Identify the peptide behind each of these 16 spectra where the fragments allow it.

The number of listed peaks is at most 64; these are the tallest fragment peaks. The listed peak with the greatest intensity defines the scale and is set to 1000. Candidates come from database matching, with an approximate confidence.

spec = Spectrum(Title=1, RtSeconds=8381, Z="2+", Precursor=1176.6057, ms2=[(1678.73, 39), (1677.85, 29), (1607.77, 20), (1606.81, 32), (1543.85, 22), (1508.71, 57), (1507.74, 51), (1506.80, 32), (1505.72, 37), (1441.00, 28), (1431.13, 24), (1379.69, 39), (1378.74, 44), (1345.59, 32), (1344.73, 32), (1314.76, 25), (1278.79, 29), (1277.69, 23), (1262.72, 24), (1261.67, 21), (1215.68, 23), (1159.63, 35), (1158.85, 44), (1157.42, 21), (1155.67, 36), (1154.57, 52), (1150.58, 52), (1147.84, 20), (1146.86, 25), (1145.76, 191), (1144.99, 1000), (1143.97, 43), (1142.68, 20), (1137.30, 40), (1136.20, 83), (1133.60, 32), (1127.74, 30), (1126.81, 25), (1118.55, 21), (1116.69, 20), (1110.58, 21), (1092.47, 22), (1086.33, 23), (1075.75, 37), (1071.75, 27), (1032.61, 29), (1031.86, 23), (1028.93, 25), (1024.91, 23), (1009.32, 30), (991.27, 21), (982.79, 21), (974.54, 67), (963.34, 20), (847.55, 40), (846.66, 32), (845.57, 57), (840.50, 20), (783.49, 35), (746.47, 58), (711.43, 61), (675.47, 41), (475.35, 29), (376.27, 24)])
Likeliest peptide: (tmtpro)-AVAEAVETGEEDVIM(ox)EALR
Probability correct: 90%
Assignments: b(1) 376.27; b(2) 475.35; b(4) 675.47; b(5) 746.47; b(6) 845.57; b(6) isotope 846.66; y(7) 847.55; b(7) 974.54; b(8) 1075.75; b(10) 1261.67; y(11) 1277.69; y(12) 1378.74; y(12) isotope 1379.69; b(12) 1505.72; b(12) isotope 1506.80; y(13) 1507.74; y(13) isotope 1508.71; y(14) 1606.81; y(14) isotope 1607.77; y(15) 1677.85

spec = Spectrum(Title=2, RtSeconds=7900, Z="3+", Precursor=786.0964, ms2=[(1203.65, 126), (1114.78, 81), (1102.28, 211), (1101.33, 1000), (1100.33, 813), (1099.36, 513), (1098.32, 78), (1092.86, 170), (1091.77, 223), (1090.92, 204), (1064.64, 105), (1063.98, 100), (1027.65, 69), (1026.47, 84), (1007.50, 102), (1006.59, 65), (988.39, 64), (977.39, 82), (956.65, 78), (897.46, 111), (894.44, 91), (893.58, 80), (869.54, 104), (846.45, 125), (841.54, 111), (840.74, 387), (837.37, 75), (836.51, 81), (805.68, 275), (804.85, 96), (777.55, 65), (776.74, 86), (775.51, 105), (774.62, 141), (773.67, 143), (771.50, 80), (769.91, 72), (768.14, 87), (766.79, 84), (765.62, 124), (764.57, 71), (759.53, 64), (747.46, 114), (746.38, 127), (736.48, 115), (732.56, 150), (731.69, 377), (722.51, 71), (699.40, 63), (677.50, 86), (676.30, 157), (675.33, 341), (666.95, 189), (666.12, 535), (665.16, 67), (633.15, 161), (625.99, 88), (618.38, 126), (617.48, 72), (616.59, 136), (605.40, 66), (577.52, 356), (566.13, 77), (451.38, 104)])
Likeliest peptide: (tmtpro)-NNLEALEDFEK(tmtpro)AAGAR
Probability correct: 90%
Assignments: y(8)++ 577.52; a(3) 618.38; y(10)++ 699.40; b(10)-H2O++ 731.69; b(5) 846.45; b(11)++ 956.65; y(7) 1006.59; b(15)++ 1091.77; b(8) 1203.65

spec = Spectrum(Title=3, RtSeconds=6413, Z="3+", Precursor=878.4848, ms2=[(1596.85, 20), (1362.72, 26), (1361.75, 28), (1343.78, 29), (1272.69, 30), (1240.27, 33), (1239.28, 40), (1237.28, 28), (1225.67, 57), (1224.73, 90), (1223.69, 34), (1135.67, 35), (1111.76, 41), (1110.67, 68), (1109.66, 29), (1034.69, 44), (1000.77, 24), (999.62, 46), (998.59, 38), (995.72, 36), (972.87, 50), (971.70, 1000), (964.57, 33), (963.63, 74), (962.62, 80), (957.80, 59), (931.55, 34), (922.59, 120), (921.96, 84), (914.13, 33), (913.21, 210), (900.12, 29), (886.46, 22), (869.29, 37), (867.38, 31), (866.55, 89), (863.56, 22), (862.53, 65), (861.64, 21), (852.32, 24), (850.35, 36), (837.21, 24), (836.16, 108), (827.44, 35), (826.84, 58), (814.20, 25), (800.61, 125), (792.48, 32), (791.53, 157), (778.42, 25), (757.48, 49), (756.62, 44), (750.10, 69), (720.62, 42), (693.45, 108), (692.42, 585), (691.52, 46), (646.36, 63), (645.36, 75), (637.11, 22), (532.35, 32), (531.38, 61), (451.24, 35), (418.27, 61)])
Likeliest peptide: (tmtpro)-SIGASPNPFSVHTATAVPSGK(tmtpro)
Probability correct: 99%
Assignments: y(1) 451.24; y(10)++ 637.11; y(4) 692.42; y(4) isotope 693.45; b(5) 720.62; b(12)++ 750.10; y(5) 791.53; y(5) isotope 792.48; b(13)++ 800.61; b(14)++ 836.16; y(6) 862.53; y(6) isotope 863.56; b(15)++ 886.46; b(16)-H2O++ 913.21; b(16)++ 921.96; b(7) 931.55; y(16)++ 957.80; b(17)++ 971.70; y(8) 1034.69; y(9) 1135.67; y(10) 1272.69; b(11)-H2O 1343.78; b(11) 1361.75; b(11) isotope 1362.72

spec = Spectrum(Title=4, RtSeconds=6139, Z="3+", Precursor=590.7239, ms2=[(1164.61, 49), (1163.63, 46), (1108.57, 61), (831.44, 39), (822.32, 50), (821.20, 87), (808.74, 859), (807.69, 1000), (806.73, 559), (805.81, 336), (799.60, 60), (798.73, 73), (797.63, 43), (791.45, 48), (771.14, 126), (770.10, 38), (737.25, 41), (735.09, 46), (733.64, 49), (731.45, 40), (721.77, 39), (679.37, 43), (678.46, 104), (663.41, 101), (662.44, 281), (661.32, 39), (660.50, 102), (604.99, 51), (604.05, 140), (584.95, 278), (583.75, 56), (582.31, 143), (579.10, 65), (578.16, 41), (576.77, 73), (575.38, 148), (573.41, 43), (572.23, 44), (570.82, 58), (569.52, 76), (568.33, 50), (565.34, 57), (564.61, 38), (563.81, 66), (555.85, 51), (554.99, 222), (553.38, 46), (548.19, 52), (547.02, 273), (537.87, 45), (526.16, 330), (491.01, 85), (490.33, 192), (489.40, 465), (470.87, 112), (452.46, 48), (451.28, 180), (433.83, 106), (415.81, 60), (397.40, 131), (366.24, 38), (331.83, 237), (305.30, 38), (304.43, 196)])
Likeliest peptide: (tmtpro)-K(tmtpro)ELINIK(tmtpro)
Probability correct: 40%
Other contenders: (tmtpro)-K(tmtpro)ELLNLK(tmtpro) (prob. 40%); (tmtpro)-K(tmtpro)EIINLK(tmtpro) (prob. 5%)
I/L variants: identical fragment masses.
Assignments (top candidate): b(2)++ 433.83; y(1) 451.28; y(1) isotope 452.46; b(4)++ 547.02; p-H2O+++ 584.95; b(5)++ 604.05; b(6)++ or y(3)-H2O 660.50; y(3) 678.46; y(3) isotope 679.37; y(4) 791.45

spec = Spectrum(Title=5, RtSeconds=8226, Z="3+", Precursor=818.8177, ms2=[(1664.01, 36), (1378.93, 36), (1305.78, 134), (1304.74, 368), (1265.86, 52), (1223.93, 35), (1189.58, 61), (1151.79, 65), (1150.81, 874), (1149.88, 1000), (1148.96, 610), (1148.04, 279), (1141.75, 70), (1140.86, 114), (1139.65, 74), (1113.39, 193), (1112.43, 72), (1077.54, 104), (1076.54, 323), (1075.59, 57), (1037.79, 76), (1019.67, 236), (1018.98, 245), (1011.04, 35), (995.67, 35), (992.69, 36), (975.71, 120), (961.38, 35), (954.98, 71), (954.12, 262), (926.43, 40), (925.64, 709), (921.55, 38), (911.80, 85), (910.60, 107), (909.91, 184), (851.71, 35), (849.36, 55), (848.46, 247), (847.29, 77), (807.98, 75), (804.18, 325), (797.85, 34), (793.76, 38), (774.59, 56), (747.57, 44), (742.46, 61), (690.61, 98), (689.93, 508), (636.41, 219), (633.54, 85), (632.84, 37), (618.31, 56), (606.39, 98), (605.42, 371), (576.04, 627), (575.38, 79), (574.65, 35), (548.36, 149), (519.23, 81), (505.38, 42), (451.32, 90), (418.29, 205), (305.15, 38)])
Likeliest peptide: (tmtpro)-ISM(ox)PDVNLNLK(tmtpro)GPK(tmtpro)
Probability correct: 85%
Other contenders: (tmtpro)-ISMP(ox)DVNLNLK(tmtpro)GPK(tmtpro) (prob. 10%)
Positional isomers that this scan does not fully resolve.
Assignments (top candidate): b(1) 418.29; y(1) 451.32; b(2) 505.38; y(4)++ 519.23; y(2) 548.36; y(5)++ 576.04; y(3) 605.42; y(3) isotope 606.39; y(6)++ 632.84; y(7)++ 689.93; b(11)++ 925.64; b(12)++ 954.12; y(12)++ 975.71; y(13)++ 1018.98; y(4) 1037.79; y(5) 1150.81; y(5) isotope 1151.79; b(9) 1304.74; b(9) isotope 1305.78

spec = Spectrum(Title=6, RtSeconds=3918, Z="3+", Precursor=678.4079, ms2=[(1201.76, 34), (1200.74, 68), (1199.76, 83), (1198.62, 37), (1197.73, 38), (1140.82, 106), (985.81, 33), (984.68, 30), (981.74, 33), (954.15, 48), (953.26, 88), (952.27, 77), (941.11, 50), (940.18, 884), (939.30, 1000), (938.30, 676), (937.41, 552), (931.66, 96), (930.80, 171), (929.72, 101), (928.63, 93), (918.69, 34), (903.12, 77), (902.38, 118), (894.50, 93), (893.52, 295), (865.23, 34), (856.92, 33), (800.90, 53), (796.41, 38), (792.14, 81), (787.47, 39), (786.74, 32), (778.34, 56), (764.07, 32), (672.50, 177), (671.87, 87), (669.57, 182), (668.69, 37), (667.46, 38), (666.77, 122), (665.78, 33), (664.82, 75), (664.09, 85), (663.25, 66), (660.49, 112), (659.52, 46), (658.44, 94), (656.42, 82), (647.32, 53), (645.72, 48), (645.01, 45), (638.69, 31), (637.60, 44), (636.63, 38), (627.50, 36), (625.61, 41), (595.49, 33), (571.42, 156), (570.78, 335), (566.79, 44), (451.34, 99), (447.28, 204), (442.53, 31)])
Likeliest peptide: (tmtpro)-RTESDSGLK(tmtpro)K(tmtpro)
Probability correct: 95%
Assignments: b(5)++ 447.28; y(1) 451.34; y(5)++ 570.78; y(7)++ 671.87; b(9)++ 792.14; b(5) 893.52; b(5) isotope 894.50; y(5) 1140.82

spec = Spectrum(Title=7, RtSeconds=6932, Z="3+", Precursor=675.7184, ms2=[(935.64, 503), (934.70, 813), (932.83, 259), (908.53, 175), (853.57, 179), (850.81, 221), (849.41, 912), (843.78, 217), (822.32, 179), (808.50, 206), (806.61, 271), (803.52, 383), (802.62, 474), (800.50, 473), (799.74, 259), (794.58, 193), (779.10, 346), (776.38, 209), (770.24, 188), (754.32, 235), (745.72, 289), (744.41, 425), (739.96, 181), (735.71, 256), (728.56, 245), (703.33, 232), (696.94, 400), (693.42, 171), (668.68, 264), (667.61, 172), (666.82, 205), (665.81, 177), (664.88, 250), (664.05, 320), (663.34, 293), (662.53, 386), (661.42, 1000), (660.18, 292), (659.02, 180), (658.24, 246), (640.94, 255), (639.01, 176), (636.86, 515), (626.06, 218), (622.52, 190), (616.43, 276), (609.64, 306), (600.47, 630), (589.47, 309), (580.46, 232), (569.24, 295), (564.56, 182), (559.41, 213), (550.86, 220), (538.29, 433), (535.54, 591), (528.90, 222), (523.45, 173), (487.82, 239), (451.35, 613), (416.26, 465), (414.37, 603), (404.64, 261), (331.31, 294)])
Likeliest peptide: (tmtpro)-VSESSPPGTAFPLK(tmtpro)
Probability correct: 99%
Assignments: y(1) 451.35; b(8)++ 523.45; y(2) 564.56; b(10)-H2O++ 600.47; b(10)++ 609.64; y(9)++ 616.43; y(10)++ 660.18; y(3) 661.42; y(3) isotope 662.53; y(11)++ 703.33; b(5)-H2O 776.38; b(13)-H2O++ 779.10; b(5) 794.58; y(4) 808.50

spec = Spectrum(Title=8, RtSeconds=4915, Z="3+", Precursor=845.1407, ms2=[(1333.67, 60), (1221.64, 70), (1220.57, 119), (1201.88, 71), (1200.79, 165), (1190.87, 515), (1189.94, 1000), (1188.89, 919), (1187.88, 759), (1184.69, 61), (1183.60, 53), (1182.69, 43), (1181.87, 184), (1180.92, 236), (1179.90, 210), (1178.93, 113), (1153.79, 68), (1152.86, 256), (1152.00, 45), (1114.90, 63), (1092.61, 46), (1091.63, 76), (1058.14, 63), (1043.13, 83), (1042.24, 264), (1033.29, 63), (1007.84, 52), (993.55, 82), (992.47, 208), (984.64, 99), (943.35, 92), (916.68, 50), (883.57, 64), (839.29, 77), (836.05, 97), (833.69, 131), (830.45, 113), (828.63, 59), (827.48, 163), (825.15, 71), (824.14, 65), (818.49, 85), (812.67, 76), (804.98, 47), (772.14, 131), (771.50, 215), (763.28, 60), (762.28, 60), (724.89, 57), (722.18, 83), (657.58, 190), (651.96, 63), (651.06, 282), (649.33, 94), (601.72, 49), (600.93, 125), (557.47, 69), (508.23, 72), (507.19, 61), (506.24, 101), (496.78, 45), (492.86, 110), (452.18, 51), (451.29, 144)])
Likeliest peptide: (tmtpro)-NTENNDVEISETK(tmtpro)K(tmtpro)
Probability correct: 99%
Assignments: y(1) 451.29; y(1) isotope 452.18; y(3)++ 492.86; y(4)++ 557.47; y(5)++ 600.93; b(3) 649.33; y(6)++ 657.58; y(7)++ 722.18; y(8)++ 771.50; y(2) 883.57; y(11)++ 943.35; y(3) 984.64; b(6) 992.47; b(6) isotope 993.55; b(13)++ 1042.24; y(13)++ 1058.14; b(7) 1091.63; b(7) isotope 1092.61; y(5) 1200.79; y(5) isotope 1201.88; b(8) 1220.57; b(8) isotope 1221.64; b(9) 1333.67

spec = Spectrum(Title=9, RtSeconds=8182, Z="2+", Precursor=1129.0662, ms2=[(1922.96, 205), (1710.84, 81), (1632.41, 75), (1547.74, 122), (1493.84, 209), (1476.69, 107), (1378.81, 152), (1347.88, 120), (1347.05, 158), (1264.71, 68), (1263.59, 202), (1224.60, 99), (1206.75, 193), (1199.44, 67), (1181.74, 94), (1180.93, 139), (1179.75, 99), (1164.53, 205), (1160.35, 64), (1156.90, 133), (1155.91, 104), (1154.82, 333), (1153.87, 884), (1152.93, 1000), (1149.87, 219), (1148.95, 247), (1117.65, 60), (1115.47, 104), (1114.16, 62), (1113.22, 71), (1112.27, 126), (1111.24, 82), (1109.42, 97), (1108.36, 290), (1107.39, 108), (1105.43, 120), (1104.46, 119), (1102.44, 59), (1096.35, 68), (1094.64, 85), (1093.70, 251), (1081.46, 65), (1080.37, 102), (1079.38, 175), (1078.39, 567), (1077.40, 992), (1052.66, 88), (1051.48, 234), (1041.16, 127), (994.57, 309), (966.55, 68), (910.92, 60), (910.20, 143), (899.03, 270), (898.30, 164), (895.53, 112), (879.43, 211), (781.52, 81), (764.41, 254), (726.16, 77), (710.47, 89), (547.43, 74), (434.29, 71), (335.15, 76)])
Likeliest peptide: (tmtpro)-ELYANVVLGDDSLNDC(cam)R
Probability correct: 99%
Assignments: y(2) 335.15; b(1) 434.29; b(2) 547.43; b(3) 710.47; y(6) 764.41; b(4) 781.52; y(7) 879.43; b(5) 895.53; a(6) 966.55; b(6) 994.57; y(9) 1051.48; y(9) isotope 1052.66; b(7) 1093.70; b(7) isotope 1094.64; y(10) 1164.53; b(8) 1206.75; y(11) 1263.59; y(11) isotope 1264.71; b(10) 1378.81; y(13) 1476.69; b(11) 1493.84; y(14) 1547.74; y(15) 1710.84; b(15) 1922.96

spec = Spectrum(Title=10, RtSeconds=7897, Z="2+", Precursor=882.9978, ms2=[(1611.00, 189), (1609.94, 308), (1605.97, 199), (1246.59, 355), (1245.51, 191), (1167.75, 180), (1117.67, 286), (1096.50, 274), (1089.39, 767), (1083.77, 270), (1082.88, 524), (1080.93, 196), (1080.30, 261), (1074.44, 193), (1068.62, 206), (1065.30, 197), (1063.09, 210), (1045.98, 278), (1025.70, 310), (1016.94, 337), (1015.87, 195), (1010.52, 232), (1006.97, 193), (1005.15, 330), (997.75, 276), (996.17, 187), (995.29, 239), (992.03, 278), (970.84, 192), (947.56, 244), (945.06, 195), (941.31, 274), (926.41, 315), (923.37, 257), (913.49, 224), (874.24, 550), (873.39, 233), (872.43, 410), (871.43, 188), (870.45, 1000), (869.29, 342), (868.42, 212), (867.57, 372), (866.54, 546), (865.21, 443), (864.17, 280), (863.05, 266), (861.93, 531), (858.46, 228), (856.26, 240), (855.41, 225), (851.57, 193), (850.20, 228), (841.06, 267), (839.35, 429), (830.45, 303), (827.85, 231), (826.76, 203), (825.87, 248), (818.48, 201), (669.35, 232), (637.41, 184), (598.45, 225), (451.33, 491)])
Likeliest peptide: (tmtpro)-AYC(cam)NLGLAFK(tmtpro)
Probability correct: 90%
Assignments: y(1) 451.33; y(2) 598.45; y(3) 669.35; y(5) 839.35; p-H2O++ 874.24; b(5) 926.41; b(7) 1096.50; b(8) 1167.75

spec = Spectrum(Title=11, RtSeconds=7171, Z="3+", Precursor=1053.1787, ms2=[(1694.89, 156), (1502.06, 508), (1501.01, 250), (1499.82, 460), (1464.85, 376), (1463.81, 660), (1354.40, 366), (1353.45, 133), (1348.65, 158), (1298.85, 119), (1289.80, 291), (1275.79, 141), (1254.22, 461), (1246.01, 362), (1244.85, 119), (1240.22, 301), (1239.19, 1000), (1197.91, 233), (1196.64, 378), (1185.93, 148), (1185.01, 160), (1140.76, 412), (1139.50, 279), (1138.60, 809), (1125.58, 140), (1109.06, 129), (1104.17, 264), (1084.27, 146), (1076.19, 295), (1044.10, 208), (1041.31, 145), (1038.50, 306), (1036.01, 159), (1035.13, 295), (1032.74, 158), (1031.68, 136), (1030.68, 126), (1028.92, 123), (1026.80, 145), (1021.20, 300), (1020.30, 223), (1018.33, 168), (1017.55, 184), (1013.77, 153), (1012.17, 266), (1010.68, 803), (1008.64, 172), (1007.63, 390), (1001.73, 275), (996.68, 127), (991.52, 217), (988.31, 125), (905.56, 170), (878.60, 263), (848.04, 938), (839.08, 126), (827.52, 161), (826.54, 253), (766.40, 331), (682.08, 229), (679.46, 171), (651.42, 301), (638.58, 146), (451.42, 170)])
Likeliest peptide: (tmtpro)-MENSPQFPIDGC(cam)TTHMENLAEK(tmtpro)
Probability correct: 99%
Assignments: y(1) 451.42; y(8)++ 638.58; y(3) 651.42; b(3) 679.46; b(4) 766.40; y(12)-H2O++ 839.08; y(12)++ 848.04; y(5) 878.60; y(13)++ 905.56; b(6) 991.52; b(15)-H2O++ or y(15)-H2O++ 1001.73; y(6) 1007.63; y(6) isotope 1008.64; y(15)++ or b(15)++ 1010.68; b(16)++ 1076.19; y(16)++ 1084.27; y(7) or b(7) 1138.60; b(17)++ 1140.76; y(18)++ 1196.64; b(18)++ 1197.91; b(19)++ 1254.22; y(8) 1275.79; b(20)++ 1289.80; b(9) 1348.65; b(21)++ 1354.40; b(10) 1463.81; b(10) isotope 1464.85; y(12) 1694.89

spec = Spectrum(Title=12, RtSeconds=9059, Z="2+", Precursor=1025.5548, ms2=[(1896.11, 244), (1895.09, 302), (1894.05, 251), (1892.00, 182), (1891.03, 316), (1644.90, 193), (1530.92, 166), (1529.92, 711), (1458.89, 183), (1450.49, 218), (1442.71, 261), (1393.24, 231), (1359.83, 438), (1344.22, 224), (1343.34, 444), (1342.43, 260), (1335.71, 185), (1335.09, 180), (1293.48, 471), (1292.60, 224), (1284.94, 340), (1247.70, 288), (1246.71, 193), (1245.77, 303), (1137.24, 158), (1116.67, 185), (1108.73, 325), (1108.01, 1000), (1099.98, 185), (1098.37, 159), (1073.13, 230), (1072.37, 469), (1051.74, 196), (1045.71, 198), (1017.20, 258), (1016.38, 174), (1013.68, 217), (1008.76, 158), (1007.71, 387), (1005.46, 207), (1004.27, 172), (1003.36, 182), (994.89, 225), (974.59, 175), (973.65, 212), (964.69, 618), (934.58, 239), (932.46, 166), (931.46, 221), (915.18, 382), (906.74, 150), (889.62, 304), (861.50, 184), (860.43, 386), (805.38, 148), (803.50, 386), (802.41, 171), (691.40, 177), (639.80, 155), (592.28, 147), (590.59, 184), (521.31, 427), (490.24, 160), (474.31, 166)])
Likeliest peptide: (tmtpro)-TDAVNEALESLESVLR
Probability correct: 99%
Assignments: y(4) 474.31; b(2) 521.31; b(3) 592.28; b(4) 691.40; y(7) 803.50; b(5) 805.38; b(6) 934.58; b(7) 1005.46; y(9) 1045.71; y(10) 1116.67; y(11) 1245.77; y(11) isotope 1246.71; b(9) 1247.70; y(12) 1359.83; y(13) 1458.89; y(14) 1529.92; y(14) isotope 1530.92; y(15) 1644.90

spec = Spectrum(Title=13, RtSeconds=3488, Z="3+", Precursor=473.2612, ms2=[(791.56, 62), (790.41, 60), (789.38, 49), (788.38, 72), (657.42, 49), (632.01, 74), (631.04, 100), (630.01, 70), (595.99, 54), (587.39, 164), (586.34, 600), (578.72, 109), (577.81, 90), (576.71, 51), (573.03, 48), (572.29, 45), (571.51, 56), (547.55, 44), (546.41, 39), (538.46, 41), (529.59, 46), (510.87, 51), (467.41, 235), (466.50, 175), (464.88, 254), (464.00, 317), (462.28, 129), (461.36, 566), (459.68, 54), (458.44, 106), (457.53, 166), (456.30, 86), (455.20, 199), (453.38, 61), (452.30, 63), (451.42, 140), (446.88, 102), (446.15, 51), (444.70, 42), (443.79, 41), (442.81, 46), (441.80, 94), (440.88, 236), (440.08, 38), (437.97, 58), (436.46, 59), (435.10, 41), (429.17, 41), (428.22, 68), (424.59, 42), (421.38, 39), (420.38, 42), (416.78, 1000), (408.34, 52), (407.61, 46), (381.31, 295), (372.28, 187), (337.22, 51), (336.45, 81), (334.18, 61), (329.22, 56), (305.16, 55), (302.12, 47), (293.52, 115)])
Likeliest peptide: (tmtpro)-NPSSAAPVQSR
Probability correct: 90%
Assignments: y(5)++ 293.52; y(3)-H2O or b(5)-H2O++ 372.28; b(5)++ 381.31; b(6)++ 416.78; p-H2O+++ 467.41; b(9)++ 578.72; y(5) 586.34; y(5) isotope 587.39; y(6) 657.42

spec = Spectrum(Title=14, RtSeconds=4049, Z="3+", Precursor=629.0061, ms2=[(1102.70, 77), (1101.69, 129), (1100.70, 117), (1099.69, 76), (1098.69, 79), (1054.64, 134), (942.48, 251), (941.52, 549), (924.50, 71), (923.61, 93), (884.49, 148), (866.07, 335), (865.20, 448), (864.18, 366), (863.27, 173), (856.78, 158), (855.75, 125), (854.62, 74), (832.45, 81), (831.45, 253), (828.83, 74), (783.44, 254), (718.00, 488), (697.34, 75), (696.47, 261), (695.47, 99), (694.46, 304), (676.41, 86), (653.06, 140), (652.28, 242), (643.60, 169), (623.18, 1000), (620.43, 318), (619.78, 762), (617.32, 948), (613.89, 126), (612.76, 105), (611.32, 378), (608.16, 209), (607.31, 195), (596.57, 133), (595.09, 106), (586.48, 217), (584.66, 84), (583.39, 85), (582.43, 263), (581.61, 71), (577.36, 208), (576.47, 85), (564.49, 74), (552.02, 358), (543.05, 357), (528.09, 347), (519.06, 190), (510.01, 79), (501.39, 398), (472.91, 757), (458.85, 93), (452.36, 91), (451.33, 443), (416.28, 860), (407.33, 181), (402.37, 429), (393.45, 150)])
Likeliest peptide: (tmtpro)-STNSHLGTSNMK(tmtpro)
Probability correct: 99%
Assignments: b(5)++ 416.28; y(1) 451.33; y(1) isotope 452.36; b(6)++ 472.91; b(7)++ 501.39; y(7)++ 528.09; b(8)++ 552.02; y(2)-H2O 564.49; y(2) 582.43; y(2) isotope 583.39; b(9)-H2O++ 586.48; y(8)++ 596.57; b(3) 607.31; p-H2O+++ 623.18; b(10)++ 652.28; b(4)-H2O 676.41; b(4) 694.46; b(4) isotope 695.47; y(3) 696.47; y(3) isotope 697.34; b(11)++ 718.00; y(4) 783.44; b(5) 831.45; b(5) isotope 832.45; y(5) 884.49; y(6) 941.52; y(6) isotope 942.48; y(7) 1054.64

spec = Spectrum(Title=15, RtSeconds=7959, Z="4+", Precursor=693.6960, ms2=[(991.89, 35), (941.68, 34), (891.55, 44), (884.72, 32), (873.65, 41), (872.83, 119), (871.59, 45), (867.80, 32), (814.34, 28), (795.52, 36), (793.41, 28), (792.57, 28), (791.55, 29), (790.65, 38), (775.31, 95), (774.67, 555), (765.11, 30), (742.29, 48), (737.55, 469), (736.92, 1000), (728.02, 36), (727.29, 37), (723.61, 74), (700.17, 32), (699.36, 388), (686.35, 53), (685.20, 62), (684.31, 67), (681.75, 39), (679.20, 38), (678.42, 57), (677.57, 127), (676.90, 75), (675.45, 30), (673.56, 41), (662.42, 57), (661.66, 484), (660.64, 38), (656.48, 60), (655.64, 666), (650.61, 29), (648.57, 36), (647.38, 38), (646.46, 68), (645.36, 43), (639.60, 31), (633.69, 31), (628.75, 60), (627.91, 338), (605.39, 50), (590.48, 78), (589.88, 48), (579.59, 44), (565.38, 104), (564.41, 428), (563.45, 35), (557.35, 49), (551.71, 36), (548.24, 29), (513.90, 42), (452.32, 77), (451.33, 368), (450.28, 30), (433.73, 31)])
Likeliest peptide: (tmtpro)-K(tmtpro)EK(tmtpro)PGSEVLTLLLK(tmtpro)
Probability correct: 99%
Assignments: y(1) 451.33; y(1) isotope 452.32; y(2) 564.41; y(2) isotope 565.38; b(9)+++ 627.91; b(10)+++ 661.66; y(3) 677.57; y(3) isotope 678.42; b(11)+++ 699.36; b(12)+++ 736.92; b(1) or y(11)++ 737.55; b(13)+++ 774.67; y(4) 790.65; y(5) 891.55

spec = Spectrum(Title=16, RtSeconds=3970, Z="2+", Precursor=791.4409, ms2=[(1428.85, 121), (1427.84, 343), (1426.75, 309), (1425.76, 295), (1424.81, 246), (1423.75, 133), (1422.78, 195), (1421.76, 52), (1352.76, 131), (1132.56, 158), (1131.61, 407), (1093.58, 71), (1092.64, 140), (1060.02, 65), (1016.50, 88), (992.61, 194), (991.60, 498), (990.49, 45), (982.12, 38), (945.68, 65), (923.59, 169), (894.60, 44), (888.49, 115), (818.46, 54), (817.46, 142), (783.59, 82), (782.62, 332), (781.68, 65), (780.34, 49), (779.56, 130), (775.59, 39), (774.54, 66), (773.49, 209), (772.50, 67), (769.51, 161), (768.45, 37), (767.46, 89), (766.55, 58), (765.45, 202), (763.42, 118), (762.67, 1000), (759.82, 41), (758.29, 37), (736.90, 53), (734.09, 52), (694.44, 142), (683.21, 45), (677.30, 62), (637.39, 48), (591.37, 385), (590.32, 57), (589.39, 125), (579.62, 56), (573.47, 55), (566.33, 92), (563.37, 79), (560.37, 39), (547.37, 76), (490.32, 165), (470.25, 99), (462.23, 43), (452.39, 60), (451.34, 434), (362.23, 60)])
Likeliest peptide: (tmtpro)-GQTPEAGADK(tmtpro)
Probability correct: 99%
Assignments: b(1) 362.23; y(1) 451.34; y(1) isotope 452.39; a(2) 462.23; b(2) 490.32; a(3) 563.37; y(2) 566.33; b(3)-H2O 573.47; b(3) 591.37; y(3) 637.39; y(4) 694.44; y(5) 765.45; y(5) isotope 766.55; p-H2O++ 782.62; b(5) 817.46; b(5) isotope 818.46; b(6) 888.49; y(6) 894.60; y(7) 991.60; y(7) isotope 992.61; b(8) 1016.50; y(8) 1092.64; y(8) isotope 1093.58; b(9) 1131.61; b(9) isotope 1132.56

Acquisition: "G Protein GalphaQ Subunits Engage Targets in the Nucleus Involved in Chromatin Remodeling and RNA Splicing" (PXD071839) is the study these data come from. This sample is of Homo sapiens origin. Sample details: strain: HEK293A; material: cells; extract: streptavidin pulldown of biotinylated proteins; multiplexed conditions: Galphaq(Q209L)-TurboID, Galphaq(wild type)-TurboID, TurboID-CaaX control. The digest was prepared with trypsin. Run on Orbitrap Fusion, fragmented with CID. Fragment masses are of low resolution, good to about 0.5 m/z.